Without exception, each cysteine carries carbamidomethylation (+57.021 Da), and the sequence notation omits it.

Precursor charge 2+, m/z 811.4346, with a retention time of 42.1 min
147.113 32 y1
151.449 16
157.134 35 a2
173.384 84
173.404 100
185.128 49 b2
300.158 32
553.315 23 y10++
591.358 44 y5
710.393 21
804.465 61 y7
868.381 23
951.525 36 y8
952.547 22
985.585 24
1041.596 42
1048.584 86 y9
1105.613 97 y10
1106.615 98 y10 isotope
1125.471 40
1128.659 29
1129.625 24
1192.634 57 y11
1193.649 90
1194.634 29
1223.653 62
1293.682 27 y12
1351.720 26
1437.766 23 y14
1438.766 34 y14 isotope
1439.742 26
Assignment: LASGTSGPFNVAM(+15.99)LIK - 99%
Share of listed intensity explained: 50%; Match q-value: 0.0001; Precursor neutral mass: 1620.855 Da; Order not fixed by the main ion series: L1-A2, S3-G4, N10-V11, A12-I15

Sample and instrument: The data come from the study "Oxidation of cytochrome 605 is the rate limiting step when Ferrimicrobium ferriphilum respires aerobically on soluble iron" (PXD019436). Sample organism: Ferrimicrobium acidiphilum DSM 19497. Sample details: run type: fraction series; strain: DSM 19497; material: cells; fraction: basic reverse phase fraction 02. The enzyme used for digestion was trypsin. Data were collected with HCD fragmentation on Orbitrap Fusion.